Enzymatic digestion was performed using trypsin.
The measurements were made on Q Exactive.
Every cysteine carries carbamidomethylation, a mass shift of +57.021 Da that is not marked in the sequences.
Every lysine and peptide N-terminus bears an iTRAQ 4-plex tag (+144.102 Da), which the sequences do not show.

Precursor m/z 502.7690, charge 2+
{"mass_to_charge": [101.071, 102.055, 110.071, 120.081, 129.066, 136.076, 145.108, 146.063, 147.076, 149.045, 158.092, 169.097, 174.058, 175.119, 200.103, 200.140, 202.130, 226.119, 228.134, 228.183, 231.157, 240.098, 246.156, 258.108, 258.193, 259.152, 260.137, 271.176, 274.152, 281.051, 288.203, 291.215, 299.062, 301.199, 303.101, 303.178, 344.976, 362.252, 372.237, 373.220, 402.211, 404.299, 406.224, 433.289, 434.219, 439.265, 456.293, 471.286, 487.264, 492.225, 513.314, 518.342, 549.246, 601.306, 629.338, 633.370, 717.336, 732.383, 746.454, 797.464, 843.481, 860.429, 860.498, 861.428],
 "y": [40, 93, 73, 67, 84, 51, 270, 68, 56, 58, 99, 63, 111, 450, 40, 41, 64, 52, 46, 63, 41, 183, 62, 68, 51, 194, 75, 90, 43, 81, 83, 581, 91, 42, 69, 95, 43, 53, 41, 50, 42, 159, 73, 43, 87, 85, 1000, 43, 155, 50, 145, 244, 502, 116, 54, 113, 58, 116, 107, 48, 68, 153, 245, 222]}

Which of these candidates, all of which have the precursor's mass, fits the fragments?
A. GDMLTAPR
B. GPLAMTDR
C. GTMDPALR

Option C.

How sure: confident, 98%
Assignments: [(456.29, "y4+"), (549.25, "b4+"), (175.12, "y1+"), (145.11, "tag ion"), (158.09, "y1-NH3+"), (303.18, "b2+"), (271.18, "y2-NH3+"), (434.22, "b3+"), (439.27, "y4-NH3+"), (288.20, "y2+"), (406.22, "a3+"), (202.13, "b1+"), (717.34, "b6+"), (402.21, "y7++")]